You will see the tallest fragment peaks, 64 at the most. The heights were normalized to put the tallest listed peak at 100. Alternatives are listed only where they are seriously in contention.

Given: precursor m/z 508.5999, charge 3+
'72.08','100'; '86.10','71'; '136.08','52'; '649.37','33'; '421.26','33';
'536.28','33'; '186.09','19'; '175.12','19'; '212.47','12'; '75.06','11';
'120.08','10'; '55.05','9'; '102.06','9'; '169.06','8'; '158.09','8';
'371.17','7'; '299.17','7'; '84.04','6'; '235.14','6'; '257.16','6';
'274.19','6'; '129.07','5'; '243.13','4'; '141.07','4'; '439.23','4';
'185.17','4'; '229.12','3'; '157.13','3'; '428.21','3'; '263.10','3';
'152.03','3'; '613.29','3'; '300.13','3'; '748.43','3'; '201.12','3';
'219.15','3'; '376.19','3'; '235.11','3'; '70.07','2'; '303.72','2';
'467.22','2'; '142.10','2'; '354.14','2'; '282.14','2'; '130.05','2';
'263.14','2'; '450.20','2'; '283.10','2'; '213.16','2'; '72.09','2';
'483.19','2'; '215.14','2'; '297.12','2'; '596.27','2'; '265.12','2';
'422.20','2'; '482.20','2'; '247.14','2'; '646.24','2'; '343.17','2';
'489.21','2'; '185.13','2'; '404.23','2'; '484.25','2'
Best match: GQNAIEYVLDFVR (prob. 0.99)
Modified residues: none; Mass error: -0.1 ppm; Bonds covered: 11 of 12; Observed mass: 1522.778 Da
Marked peaks: 72.08 is imm V; 86.10 is imm L/I; 136.08 is imm Y; 649.37 is y5; 421.26 is y3; 536.28 is y4; 186.09 is b2; 175.12 is y1; 120.08 is imm F; 102.06 is imm E; 169.06 is b2-NH3; 158.09 is a2; 371.17 is b4; 299.17 is internal NAI; 84.04 is imm E-H2O; 235.14 is internal YV-CO; 257.16 is y2-NH3; 274.19 is y2; 243.13 is internal IE; 185.17 is internal VL-CO; 229.12 is internal LD; 157.13 is internal AI-CO; 428.21 is internal NAIE; 263.10 is internal DF; 613.29 is b6; 300.13 is b3; 748.43 is y6; 201.12 is internal LD-CO; 219.15 is internal FV-CO; 376.19 is internal LDF; 235.11 is internal DF-CO; 467.22 is b5-NH3; 354.14 is b4-NH3; 263.14 is internal YV; 283.10 is b3-NH3; 213.16 is internal VL; 215.14 is internal IE-CO; 596.27 is b6-NH3; 247.14 is internal FV; 343.17 is a4; 185.13 is internal AI; 404.23 is y3-NH3; 484.25 is b5

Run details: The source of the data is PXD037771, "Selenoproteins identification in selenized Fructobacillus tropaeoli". Organism: Fructobacillus tropaeoli. Sample details: strain: CRL 2034; material: cell-free extract; medium: MRSf; time: 24 h growth; extract: size-exclusion chromatography selenium peak fraction, trypsin digest. Proteins were cut into peptides with trypsin. Recorded with HCD fragmentation (instrument: Q Exactive HF).